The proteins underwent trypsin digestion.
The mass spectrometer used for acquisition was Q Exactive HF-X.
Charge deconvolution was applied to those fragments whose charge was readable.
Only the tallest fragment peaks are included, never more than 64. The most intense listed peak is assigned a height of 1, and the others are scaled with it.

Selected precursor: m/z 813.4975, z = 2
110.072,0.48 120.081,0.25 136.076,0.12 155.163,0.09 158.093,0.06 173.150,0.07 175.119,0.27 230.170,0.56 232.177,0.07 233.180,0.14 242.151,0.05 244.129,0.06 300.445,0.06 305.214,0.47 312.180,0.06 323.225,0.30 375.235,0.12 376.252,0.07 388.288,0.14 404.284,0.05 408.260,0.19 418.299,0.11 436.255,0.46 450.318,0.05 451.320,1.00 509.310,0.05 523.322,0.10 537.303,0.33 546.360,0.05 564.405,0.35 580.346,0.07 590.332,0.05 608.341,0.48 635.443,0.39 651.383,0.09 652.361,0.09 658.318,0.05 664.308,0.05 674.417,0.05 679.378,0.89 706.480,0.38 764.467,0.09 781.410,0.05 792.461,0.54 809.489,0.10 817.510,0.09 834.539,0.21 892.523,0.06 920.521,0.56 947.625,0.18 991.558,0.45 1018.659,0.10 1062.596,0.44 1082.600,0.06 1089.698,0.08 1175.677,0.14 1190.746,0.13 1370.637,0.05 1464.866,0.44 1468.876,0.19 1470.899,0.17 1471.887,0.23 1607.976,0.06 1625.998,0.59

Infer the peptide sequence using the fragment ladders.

Neutral mass 1624.980 Da (precursor m/z 813.4975, 2+).

Starting from water plus a proton (19.018), the y series reads from the C-terminus:
y1 451.320: +432.302 = K(+304.21)
y2 564.405: +113.085 = L/I
y3 635.443: +71.038 = A
y4 706.480: +71.037 = A
y5 834.539: +128.059 = Q
y6 947.625: +113.086 = L/I
y7 1018.659: +71.034 = A
y8 1089.698: +71.039 = A
y9 1190.746: +101.048 = T
Remaining mass between the last y ion and MH+: 435.24 = M with the terminal +304.21

b series, read from the N-terminus, beginning at a proton (1.007):
b1 436.255: +435.248 = M with the terminal +304.21
b2 537.303: +101.048 = T
b3 608.341: +71.038 = A
b4 679.378: +71.037 = A
b5 792.461: +113.083 = L/I
b6 920.521: +128.060 = Q
b7 991.558: +71.037 = A
b8 1062.596: +71.038 = A
b9 1175.677: +113.081 = L/I
Delta mass, final b ion to full peptide (MH+ minus water): 432.30 = K(+304.21)

Match = (tmtpro)-MTAALQAALK(tmtpro), mass (calc.) = 1624.983 Da. The ladders do not distinguish L from I.

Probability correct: 0.99
Assigned peaks:
451.320	y1
564.405	y2
635.443	y3
706.480	y4
834.539	y5
947.625	y6
1018.659	y7
1089.698	y8
1190.746	y9
436.255	b1
537.303	b2
608.341	b3
679.378	b4
792.461	b5
920.521	b6
991.558	b7
1062.596	b8
1175.677	b9
817.510	y5-NH3
590.332	b3-H2O
408.260	a1
509.310	a2
580.346	a3
651.383	a4
764.467	a5
892.523	a6
1625.998	parent
242.151	LQ internal
244.129	TAA internal
305.214	whole tag